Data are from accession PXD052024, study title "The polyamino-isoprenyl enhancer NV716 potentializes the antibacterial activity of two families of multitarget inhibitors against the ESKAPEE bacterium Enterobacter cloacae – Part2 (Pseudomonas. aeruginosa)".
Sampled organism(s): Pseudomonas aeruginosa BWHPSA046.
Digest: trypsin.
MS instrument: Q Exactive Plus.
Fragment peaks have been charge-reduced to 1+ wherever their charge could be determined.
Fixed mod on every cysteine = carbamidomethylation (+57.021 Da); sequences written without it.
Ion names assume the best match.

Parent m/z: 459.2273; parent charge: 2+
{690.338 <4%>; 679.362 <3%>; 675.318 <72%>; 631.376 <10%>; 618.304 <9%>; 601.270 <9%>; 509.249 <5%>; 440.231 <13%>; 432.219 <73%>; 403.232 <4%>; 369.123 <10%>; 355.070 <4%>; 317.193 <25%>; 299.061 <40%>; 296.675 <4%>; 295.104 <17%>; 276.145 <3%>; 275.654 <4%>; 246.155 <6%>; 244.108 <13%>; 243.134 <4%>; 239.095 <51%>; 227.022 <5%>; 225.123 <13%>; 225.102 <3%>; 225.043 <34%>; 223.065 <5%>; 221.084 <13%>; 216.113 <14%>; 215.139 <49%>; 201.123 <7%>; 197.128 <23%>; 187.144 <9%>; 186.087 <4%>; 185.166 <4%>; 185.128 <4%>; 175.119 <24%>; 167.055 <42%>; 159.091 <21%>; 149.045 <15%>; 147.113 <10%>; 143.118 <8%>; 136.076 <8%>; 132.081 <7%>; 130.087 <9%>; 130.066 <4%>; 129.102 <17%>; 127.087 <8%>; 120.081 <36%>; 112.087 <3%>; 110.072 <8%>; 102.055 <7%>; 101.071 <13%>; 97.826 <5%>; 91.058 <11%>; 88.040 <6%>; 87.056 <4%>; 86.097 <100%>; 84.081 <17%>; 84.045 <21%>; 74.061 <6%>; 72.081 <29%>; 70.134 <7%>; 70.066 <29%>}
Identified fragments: 84.045: imm E-H2O, 86.097: imm L/I, 88.040: imm D, 102.055: a1, 112.087: imm R-NH3, 159.091: imm W, 175.119: y1, 215.139: a2, 225.123: b2-H2O, 243.134: b2, 246.155: y2, 317.193: y3, 432.219: y4, 618.304: y5, 675.318: y6
Proposed sequence: ELGWDAAR (confident)
Formula: C40H60N12O13 | Monoisotopic mass: 916.4403 Da | Precursor error: -0.3 ppm | Source protein: Acetyl-CoA acetyltransferase (atoB, Q9I2A8) | Taxon: Pseudomonas aeruginosa | Precursor neutral mass: 916.440 Da